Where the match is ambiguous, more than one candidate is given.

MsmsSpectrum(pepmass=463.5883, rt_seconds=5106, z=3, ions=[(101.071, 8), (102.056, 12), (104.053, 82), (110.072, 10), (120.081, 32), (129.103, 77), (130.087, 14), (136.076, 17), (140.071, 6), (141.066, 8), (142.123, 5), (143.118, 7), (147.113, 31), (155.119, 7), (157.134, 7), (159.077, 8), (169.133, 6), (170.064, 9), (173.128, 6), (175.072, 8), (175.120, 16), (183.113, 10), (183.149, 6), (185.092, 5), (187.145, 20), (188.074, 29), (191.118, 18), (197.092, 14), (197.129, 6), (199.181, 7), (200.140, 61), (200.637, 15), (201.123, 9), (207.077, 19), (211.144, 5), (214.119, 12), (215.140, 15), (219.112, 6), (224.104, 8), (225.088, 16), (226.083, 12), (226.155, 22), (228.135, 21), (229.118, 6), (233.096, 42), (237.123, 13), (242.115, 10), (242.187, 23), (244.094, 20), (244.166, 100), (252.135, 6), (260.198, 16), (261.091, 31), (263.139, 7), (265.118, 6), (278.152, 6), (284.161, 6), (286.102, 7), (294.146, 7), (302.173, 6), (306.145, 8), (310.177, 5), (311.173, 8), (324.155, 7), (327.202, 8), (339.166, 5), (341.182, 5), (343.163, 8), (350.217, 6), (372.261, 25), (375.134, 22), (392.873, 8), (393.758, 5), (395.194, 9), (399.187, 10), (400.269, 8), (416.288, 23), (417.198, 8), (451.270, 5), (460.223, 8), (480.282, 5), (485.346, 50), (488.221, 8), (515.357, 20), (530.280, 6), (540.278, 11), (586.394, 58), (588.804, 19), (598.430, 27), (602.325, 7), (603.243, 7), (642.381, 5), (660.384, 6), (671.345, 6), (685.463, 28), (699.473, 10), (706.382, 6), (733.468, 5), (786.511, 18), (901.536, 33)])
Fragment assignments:
ion	m/z
Imm-E	102.056
Imm-M	104.053
y1-H2O	129.103
y1-NH3	130.087
y1	147.113
y2-H2O	226.155
a2	233.096
y2	244.166
b2	261.091
STI-H2O internal	284.161
STI internal	302.173
NID internal	343.163
y3	372.261
b3	375.134
y7²⁺	393.758
IDST internal	417.198
y8²⁺	451.270
a4	460.223
y4	485.346
b4	488.221
y5	598.430
b5	603.243
y6	699.473
y7	786.511
y8	901.536
Proposed peptide: MENIDSTILKPK
Match probability: 0.99
Chemical formula: C60H105N15O20S | Monoisotopic mass: 1387.7381 Da | Error: +3.6 ppm | Matched intensity: 42% | Bond coverage: 10 of 11 | Source protein: HORMA domain-containing protein 1 (Hormad1, Q9D5T7) | Organism: Mus musculus | Neutral mass: 1387.743 Da

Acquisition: Species of origin: Mus musculus. The digest was prepared with trypsin. Fragmentation was carried out by HCD, with Q Exactive Plus as the instrument.